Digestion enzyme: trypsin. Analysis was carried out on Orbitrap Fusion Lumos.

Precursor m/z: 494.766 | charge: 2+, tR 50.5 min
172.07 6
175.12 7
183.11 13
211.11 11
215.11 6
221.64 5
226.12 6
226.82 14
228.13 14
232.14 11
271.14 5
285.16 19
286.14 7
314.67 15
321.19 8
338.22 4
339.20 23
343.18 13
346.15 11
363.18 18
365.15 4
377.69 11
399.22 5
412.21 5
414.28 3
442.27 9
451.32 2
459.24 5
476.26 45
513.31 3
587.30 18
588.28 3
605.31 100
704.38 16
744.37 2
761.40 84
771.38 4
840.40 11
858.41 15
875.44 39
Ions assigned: y1 at 175.12 | y2 at 232.14 | y3 at 363.18 | y4 at 476.26 | y5 at 605.31 | y6 at 704.38 | y7 at 761.40 | y8 at 875.44 | b2 at 228.13 | b3 at 285.16 | y2-NH3 at 215.11 | y3-NH3 at 346.15 | y4-NH3 at 459.24 | y5-H2O at 587.30 | y5-NH3 at 588.28 | y7-NH3 at 744.37 | y8-NH3 at 858.41 | b2-NH3 at 211.11 | int. NG at 172.07 | int. NGV at 271.14 | int. GVE at 286.14 | int. GVEL at 399.22
Proposed peptides: {"LNGVELMGR": "high, 99%"}
Chemical formula: C41H73N13O13S
Monoisotopic mass: 987.5172 Da
Backbone bonds with an ion: 8 of 8
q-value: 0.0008
Source protein: Putative RNA-binding protein (rbpA, Q6MN64)
Location: 64-72
Organism: Bdellovibrio bacteriovorus
Stretches of unproven order: none